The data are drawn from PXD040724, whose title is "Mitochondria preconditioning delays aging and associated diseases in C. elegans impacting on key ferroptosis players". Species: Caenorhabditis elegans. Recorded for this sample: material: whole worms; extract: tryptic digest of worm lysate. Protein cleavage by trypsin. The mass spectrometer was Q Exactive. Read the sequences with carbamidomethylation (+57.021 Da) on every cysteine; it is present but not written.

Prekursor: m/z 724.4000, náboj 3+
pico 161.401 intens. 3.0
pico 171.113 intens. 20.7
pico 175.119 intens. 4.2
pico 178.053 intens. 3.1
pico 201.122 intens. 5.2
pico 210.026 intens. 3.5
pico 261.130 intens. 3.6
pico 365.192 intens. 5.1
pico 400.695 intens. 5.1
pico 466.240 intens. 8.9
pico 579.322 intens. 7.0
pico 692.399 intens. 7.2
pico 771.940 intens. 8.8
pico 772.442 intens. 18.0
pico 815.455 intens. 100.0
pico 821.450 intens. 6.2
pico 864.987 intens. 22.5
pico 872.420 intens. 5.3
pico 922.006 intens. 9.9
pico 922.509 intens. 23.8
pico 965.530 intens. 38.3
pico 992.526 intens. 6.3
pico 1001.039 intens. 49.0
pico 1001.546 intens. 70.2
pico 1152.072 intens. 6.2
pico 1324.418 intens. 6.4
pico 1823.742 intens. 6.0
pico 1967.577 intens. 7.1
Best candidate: AVASNVSSALIASVWAALERR, 90%
Theoretical neutral mass: 2170.1859 Da | Intensity explained: 72% | Bonds covered: 7 of 20 | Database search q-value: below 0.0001 | From protein: Ragulator complex protein LAMTOR2 homolog (lmtr-2, Q9N2U6) | Precursor neutral mass: 2170.178 Da
Annotated peaks: 171.113 is b2+; 175.119 is y1+; 771.940 is y14++; 815.455 is y15++; 864.987 is y16++; 922.006 is y17++; 965.530 is y18++; 992.526 is y19-NH3++; 1001.039 is y19++; 1001.546 is y19++ isotope